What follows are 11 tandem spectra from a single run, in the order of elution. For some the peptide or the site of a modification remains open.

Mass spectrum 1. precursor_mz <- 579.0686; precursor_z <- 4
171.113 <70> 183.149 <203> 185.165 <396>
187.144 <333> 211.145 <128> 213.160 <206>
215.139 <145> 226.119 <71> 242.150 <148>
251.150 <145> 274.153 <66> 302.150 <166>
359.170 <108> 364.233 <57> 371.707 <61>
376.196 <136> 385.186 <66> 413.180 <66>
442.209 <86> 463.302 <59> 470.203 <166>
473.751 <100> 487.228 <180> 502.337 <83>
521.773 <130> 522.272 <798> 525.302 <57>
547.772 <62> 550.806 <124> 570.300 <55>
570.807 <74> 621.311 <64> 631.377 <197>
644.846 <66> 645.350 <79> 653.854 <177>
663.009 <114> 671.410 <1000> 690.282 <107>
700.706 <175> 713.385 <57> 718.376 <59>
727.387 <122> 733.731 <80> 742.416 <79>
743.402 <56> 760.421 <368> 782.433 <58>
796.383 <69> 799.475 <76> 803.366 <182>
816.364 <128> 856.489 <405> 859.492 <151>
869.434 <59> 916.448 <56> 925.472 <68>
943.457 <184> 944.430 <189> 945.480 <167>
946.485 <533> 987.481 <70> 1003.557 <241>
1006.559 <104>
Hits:
1. IVLHIKEDQTEFVEENKIK with an M+1 precursor: very strong
Modifications: none | Calculated monoisotopic mass: 2311.2424 Da | Share of listed intensity explained: 28% | Residues whose order the peaks leave open: I5-E11, N16-K19
Fragment matches:
a2: 185.165
b2: 213.160
internal LHI: 364.233
y6-H2O++: 371.707
b4: 463.302
y4: 502.337
y5: 631.377
b11-H2O++: 644.846
b11-H2O++ 13C: 645.350
b11++: 653.854
y16+++: 663.009
y17+++: 700.706
b12-H2O++: 718.376
b12++: 727.387
y18+++: 733.731
y6-H2O: 742.416
y6-NH3: 743.402
y6: 760.421
y13-NH3++: 796.383
y7: 859.492
y15++: 925.472
y8: 1006.559

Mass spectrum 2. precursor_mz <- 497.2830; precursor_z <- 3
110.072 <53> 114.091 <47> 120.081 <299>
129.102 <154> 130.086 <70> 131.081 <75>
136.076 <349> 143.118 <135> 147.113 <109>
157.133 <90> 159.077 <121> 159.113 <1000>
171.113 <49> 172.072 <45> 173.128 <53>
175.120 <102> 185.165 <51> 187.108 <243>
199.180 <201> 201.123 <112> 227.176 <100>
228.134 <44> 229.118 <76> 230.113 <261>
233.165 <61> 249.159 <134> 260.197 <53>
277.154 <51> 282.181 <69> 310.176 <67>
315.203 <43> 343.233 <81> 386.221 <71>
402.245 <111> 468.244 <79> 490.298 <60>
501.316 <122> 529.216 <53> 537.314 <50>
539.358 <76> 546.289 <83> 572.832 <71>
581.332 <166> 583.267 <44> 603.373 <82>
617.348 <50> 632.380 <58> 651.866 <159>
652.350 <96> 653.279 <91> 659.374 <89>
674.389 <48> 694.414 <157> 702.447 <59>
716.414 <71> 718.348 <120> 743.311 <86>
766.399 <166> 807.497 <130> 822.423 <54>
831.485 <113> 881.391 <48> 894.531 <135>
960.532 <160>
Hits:
1. SVSAAIEEVLTNKK with an M+1 precursor: very strong
Modifications: none | Calculated monoisotopic mass: 1487.8195 Da | Share of listed intensity explained: 34% | Residues whose order the peaks leave open: S1-V2, S3-A4, V9-L10, T11-K13
Fragment matches:
y1-H2O: 129.102
y1-NH3: 130.086
y1: 147.113
a2: 159.113
b2: 187.108
internal SAA: 230.113
y4: 490.298
y9++: 537.314
y10++: 572.832
y12++: 651.866
y6: 702.447
y7: 831.485
y8: 960.532

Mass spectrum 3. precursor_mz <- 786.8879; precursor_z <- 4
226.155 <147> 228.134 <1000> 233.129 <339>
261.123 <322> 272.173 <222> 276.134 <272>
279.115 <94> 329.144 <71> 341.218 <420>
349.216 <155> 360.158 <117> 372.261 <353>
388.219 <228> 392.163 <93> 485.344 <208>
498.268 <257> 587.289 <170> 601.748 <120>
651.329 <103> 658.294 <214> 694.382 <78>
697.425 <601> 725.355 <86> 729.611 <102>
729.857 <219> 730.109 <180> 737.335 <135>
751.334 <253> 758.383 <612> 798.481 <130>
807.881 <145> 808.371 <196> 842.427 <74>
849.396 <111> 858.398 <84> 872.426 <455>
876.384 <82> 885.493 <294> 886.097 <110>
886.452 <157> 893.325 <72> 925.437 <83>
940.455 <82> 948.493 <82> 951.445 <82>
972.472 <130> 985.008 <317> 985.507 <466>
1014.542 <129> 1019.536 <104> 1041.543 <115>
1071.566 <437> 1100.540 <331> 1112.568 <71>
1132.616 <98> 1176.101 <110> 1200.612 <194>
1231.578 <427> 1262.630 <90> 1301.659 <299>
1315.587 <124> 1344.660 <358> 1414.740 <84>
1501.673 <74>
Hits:
1. INPYMSSPC(+57.02)HIELWLTEGESTPDLPKK with an M+2 precursor: strong
Modifications: carbamidomethylation on C9 | Calculated monoisotopic mass: 3141.5151 Da | Share of listed intensity explained: 29% | Residues whose order the peaks leave open: I1-N2, P3-M5, S6-W14, E19-T21, P22-D23, P25-K27
Fragment matches:
b2: 228.134
y6++: 349.216
y3: 372.261
internal PYM: 392.163
y4: 485.344
y12++: 651.329
y6: 697.425
y25+++: 972.472
y9: 1014.542
y10: 1071.566
y11: 1200.612
y22++: 1262.630
y12: 1301.659
y13: 1414.740

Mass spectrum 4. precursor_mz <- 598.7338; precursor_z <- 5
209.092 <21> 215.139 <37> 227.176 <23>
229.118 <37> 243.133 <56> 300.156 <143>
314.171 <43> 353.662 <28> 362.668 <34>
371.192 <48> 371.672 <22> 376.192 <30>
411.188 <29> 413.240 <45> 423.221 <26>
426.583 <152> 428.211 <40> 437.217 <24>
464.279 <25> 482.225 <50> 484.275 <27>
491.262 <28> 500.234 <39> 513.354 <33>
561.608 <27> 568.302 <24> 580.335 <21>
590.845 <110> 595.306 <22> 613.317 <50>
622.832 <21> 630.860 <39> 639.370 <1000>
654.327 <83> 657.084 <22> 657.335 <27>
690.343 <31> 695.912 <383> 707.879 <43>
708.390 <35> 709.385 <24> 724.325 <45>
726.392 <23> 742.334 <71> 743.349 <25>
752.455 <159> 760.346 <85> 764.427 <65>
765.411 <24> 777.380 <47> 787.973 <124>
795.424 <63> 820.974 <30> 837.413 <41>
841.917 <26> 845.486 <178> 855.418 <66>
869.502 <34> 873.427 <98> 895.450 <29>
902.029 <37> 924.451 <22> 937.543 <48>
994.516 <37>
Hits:
1. EGKGEGTTLIEALDAILPPSRPTEKPLR with an M+1 precursor: strong
Modifications: none | Calculated monoisotopic mass: 2987.6291 Da | Share of listed intensity explained: 71% | Residues whose order the peaks leave open: E1-T8, I10-E11, P19-E24, K25-R28
Fragment matches:
internal TL: 215.139
internal LI: 227.176
internal LD: 229.118
internal IE: 243.133
internal ALD: 300.156
internal IEA: 314.171
internal ALDA: 371.192
b8-H2O++: 371.672
internal LDAI: 413.240
y11+++: 426.583
b9-H2O++: 428.211
b9++: 437.217
y12+++: 464.279
y4: 513.354
y10++: 590.845
y11-NH3++: 630.860
y11++: 639.370
y12++: 695.912
b8-H2O: 742.334
y13++: 752.455
b8: 760.346
y14++: 787.973
y15++: 845.486
b9-H2O: 855.418
b9: 873.427
y16++: 902.029
y17++: 937.543

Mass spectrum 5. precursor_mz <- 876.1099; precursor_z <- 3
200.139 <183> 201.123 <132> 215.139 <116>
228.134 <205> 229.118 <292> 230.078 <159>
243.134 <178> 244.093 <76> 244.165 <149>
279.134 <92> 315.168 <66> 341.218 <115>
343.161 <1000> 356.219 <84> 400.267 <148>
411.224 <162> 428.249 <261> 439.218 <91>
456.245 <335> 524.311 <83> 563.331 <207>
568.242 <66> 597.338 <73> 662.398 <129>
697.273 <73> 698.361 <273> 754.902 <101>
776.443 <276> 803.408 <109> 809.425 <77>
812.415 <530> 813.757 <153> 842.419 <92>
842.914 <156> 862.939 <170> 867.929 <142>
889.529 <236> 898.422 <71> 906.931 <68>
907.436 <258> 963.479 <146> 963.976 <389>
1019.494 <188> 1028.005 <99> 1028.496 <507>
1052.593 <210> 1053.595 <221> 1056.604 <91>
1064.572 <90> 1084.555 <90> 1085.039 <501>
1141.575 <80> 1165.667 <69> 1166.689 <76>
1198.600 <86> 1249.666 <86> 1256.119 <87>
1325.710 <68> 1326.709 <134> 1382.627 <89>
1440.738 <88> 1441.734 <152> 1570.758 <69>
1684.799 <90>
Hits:
1. IDNLLELEN(+0.98)EDC(+57.02)LYLNVYRPK with an M+2 precursor: strong
Modifications: deamidation on N9 and carbamidomethylation on C12 | Calculated monoisotopic mass: 2623.2840 Da | Share of listed intensity explained: 73% | Residues whose order the peaks leave open: N9-E10, P20-K21
Fragment matches:
internal NL-CO: 200.139
a2: 201.123
internal LE-CO: 215.139
internal NL: 228.134
b2: 229.118
internal DN: 230.078
internal LE: 243.134
y2: 244.165
a3: 315.168
internal NLL: 341.218
b3: 343.161
internal LLE: 356.219
y3: 400.267
a4: 428.249
b4-NH3: 439.218
b4: 456.245
y4: 563.331
y5: 662.398
b6: 698.361
y6: 776.443
y13++: 842.914
y7: 889.529
y14-H2O++: 898.422
y14++: 907.436
y15++: 963.976
y16-H2O++: 1019.494
y16++: 1028.496
y8: 1052.593
y8 13C: 1053.595
y17++: 1085.039
y18++: 1141.575
y9: 1165.667
y19++: 1198.600
y20++: 1256.119
y10: 1325.710
y10 13C: 1326.709
y11: 1440.738
y11 13C: 1441.734
y13: 1684.799

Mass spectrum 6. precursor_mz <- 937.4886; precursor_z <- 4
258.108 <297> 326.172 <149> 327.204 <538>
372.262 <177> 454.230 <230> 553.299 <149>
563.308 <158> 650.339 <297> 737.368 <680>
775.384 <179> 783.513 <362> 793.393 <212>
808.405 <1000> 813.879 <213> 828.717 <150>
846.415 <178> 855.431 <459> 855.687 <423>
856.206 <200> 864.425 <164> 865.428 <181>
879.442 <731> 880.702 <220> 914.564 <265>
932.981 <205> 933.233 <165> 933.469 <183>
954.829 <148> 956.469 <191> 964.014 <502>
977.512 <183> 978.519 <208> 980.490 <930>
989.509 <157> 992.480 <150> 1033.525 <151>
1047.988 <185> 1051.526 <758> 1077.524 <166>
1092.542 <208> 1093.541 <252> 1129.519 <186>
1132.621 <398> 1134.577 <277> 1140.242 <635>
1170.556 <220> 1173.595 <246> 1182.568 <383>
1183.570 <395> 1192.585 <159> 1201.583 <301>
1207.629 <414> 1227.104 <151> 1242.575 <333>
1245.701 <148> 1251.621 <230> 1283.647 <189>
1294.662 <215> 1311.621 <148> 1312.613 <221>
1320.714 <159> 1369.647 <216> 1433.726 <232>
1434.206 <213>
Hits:
1. EVVQDVTLHDLDAANAKPQGGQDVLSMMGQLLKPK with an M+1 precursor: strong
Modifications: none | Calculated monoisotopic mass: 3744.9179 Da | Share of listed intensity explained: 28% | Residues whose order the peaks leave open: E1-V3, Q4-L8, H9-A16, P18-G20, G21-D23, S26-M27, G29-L32, K33-K35
Fragment matches:
internal DAA: 258.108
internal VVQ: 327.204
y3: 372.262
y7: 783.513
b16++: 846.415
y8: 914.564
precursor-NH3++++: 932.981
precursor-NH3++++ 13C: 933.233
y27+++: 954.829
y18++: 964.014
b20++: 1051.526
y10: 1132.621
y32+++: 1140.242
b23-H2O++: 1192.585
b23++: 1201.583
y11: 1245.701

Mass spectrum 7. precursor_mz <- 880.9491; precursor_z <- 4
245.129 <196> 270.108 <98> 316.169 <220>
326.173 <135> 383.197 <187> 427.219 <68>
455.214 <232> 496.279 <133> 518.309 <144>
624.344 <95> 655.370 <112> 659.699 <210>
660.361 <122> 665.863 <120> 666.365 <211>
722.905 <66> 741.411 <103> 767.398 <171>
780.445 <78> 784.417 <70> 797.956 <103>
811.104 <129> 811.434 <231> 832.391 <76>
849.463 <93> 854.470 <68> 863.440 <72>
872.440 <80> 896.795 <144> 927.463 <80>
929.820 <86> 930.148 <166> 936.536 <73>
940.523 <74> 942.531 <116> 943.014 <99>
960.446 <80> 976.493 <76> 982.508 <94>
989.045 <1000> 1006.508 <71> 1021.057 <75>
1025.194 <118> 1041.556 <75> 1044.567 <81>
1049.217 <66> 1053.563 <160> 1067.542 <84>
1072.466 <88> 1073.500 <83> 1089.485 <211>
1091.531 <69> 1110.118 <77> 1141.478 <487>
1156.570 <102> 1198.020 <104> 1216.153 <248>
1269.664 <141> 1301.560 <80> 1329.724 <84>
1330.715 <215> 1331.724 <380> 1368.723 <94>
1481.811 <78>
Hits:
1. IVFNGEGDQEPDLEPGDIIIVLDEKEHPVFR with an M+1 precursor: very strong
Modifications: none | Calculated monoisotopic mass: 3518.7569 Da | Share of listed intensity explained: 54% | Residues whose order the peaks leave open: I1-D8, P11-D12, G16-I18, E24-K25, P28-R31
Fragment matches:
internal PGD: 270.108
internal PDL: 326.173
internal PGDI: 383.197
internal EPDL: 455.214
internal PGDII: 496.279
y4: 518.309
y5: 655.370
y17+++: 659.699
y12++: 741.411
y6-NH3: 767.398
y6: 784.417
y13++: 797.956
y21+++: 811.104
y21+++ 13C: 811.434
b8: 832.391
y23+++: 896.795
y16++: 940.523
b9: 960.446
y17++: 989.045
y8: 1041.556
y18-H2O++: 1044.567
y18++: 1053.563
b10-NH3: 1072.466
b10: 1089.485
y19++: 1110.118
y9: 1156.570
y21++: 1216.153
y10: 1269.664
b12: 1301.560
y11: 1368.723
y12: 1481.811

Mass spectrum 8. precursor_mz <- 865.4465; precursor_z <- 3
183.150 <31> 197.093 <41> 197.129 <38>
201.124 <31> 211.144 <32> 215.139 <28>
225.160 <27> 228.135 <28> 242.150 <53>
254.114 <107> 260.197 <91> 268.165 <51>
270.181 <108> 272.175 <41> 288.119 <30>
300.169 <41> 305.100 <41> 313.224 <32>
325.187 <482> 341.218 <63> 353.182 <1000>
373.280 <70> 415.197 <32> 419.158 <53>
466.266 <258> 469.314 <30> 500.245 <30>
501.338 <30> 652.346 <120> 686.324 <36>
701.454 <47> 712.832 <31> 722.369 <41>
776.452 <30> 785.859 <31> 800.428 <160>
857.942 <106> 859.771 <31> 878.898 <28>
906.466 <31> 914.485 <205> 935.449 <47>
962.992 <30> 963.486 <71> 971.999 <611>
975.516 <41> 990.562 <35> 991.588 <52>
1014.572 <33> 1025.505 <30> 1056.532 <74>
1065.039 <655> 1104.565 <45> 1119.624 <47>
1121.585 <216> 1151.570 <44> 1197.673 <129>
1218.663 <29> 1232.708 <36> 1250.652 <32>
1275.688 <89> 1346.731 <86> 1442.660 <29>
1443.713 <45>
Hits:
1. VN(-17.03)GVLWDLDRPLEENC(+57.02)SLQLLK: moderate
Fragment matches:
internal PL-CO: 183.150
b2: 197.093
internal SL: 201.124
internal PL: 211.144
internal LQ: 242.150
b3: 254.114
y2: 260.197
internal GVL: 270.181
internal LW-CO: 272.175
internal LW: 300.169
a4: 325.187
b4: 353.182
y3: 373.280
internal LWD: 415.197
b5: 466.266
internal DLDR: 500.245
y4: 501.338
b6: 652.346
y6: 701.454
y12++: 722.369
y13++: 800.428
y14++: 857.942
precursor-NH3+++: 859.771
y15++: 914.485
y16-H2O++: 962.992
y16-NH3++: 963.486
y16++: 971.999
y8: 975.516
y17-NH3++: 1056.532
y17++: 1065.039
y9: 1104.565
y18++: 1121.585
b10: 1151.570

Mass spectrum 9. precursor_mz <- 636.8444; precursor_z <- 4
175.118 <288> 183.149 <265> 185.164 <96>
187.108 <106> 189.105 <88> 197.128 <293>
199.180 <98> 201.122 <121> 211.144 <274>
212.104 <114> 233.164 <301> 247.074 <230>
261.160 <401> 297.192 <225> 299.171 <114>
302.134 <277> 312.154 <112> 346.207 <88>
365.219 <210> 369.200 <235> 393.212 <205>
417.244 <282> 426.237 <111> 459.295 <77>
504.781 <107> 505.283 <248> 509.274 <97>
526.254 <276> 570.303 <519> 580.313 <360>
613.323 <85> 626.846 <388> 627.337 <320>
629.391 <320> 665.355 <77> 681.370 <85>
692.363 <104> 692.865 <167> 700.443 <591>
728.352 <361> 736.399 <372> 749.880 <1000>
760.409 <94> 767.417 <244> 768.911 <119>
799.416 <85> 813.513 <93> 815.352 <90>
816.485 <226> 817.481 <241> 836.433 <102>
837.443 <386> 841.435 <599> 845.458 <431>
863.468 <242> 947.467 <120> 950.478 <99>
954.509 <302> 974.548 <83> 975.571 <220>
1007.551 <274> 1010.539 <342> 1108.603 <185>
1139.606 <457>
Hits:
1. LPLGFTFSFPLSQTGLTVGYLER with an M+1 precursor: strong
Modifications: none | Calculated monoisotopic mass: 2542.3472 Da | Share of listed intensity explained: 27% | Residues whose order the peaks leave open: L1-P2, L3-S8, P10-Q13, G15-L16, V18-G19, L21-E22
Fragment matches:
y1: 175.118
a2: 183.149
b2: 211.144
y3: 417.244
internal PLSQ: 426.237
y4: 580.313
y6: 736.399
y14++: 767.417
y7: 837.443
b8-H2O: 845.458
b8: 863.468
y9: 1007.551
b9: 1010.539
y10: 1108.603

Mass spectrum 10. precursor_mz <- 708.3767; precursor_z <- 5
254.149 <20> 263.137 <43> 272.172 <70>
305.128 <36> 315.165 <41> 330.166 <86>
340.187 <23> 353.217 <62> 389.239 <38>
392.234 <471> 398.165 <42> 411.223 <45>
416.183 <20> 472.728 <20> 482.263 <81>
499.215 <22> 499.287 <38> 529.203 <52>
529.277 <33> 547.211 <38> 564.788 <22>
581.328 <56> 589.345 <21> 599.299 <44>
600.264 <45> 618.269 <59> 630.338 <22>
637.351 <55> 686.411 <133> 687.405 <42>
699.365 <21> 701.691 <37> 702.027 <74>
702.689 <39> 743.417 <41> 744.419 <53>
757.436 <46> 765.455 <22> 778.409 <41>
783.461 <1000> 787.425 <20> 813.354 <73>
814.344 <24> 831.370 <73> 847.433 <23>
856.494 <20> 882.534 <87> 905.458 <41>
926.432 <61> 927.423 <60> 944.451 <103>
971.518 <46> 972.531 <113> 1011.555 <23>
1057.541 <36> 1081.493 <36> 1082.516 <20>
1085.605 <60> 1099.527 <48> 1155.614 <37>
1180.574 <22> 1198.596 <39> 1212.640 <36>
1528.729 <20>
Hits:
1. EASQMLNGLLASLNLPAAIEVTSGGSEVPPSILEK with an M+2 precursor: strong
2. EASQMLNGLLASLN(+0.98)LPAAIEVTSGGSEVPPSILEK with an M+1 precursor: very weak
Modifications: none | Calculated monoisotopic mass: 3534.8491 Da | Share of listed intensity explained: 67% | Residues whose order the peaks leave open: E1-Q4, L6-G8, A11-S23, G25-S26, S31-I32, L33-K35
Fragment matches, assuming the first:
internal SLN: 315.165
internal EVT: 330.166
internal LPAA: 353.217
y3: 389.239
y7++: 392.234
b4-H2O: 398.165
b4: 416.183
internal PAAIE: 482.263
b5-H2O: 529.203
b5: 547.211
internal PAAIEV: 581.328
y5: 589.345
internal PPSILE: 637.351
y6: 686.411
y7-H2O: 765.455
y7: 783.461
b8-H2O: 813.354
b8-NH3: 814.344
b8: 831.370
y8: 882.534
b9-H2O: 926.432
b9-NH3: 927.423
b9: 944.451
y9: 1011.555
b10: 1057.541
y11: 1155.614
b12-NH3: 1198.596
y12: 1212.640

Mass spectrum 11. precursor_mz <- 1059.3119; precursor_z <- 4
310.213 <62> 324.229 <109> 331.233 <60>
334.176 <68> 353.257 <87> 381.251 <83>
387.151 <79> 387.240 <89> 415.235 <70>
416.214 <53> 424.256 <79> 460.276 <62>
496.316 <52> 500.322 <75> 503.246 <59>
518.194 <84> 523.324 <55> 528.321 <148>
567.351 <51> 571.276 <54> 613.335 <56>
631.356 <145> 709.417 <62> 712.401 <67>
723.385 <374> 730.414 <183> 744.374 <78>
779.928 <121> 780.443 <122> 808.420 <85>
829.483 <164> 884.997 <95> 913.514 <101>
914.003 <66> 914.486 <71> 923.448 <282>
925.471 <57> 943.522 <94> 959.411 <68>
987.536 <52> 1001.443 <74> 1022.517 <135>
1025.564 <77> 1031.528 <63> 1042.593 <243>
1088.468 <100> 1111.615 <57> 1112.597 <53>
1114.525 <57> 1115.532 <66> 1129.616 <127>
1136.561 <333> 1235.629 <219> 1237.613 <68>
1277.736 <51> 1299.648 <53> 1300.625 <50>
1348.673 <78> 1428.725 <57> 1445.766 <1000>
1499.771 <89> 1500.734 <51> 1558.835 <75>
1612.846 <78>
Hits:
1. YVAPTVVVNVSPTDGIM(+15.99)QEEIFGPILPIVNVDNAYEAIK with an M+3 precursor: strong
Modifications: oxidation on M17 | Calculated monoisotopic mass: 4230.1810 Da | Share of listed intensity explained: 71% | Residues whose order the peaks leave open: Y1-A3, P4-V7, P12-G15, M17-F22, P24-I25, P27-I28, N33-Y35, A37-K39
Fragment matches:
internal PIV: 310.213
internal PIL: 324.229
y3: 331.233
b3: 334.176
internal GPIL: 381.251
internal QEE: 387.151
internal IFGP: 415.235
internal PIVN: 424.256
y4: 460.276
internal PTVVV: 496.316
y9-NH3++: 503.246
internal PIVNV: 523.324
b6-H2O: 613.335
b7-H2O: 712.401
y13++: 723.385
b7: 730.414
y14++: 779.928
y7: 808.420
b8: 829.483
y16++: 884.997
y17++: 913.514
y8: 923.448
b9: 943.522
y9: 1022.517
b10-NH3: 1025.564
b10: 1042.593
b11-H2O: 1111.615
b11-NH3: 1112.597
b11: 1129.616
y10: 1136.561
y11: 1235.629
y13-NH3: 1428.725
y13: 1445.766
b15: 1499.771
y14: 1558.835
b16: 1612.846

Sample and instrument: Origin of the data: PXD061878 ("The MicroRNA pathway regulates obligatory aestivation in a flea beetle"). The sample was taken from Psylliodes chrysocephalus. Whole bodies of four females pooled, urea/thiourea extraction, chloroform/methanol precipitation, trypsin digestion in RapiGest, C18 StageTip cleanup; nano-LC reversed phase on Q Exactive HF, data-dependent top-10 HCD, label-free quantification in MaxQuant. Experimental condition: material: whole body, adult females (pool of 4). The protease used was trypsin. Fragmentation used: HCD.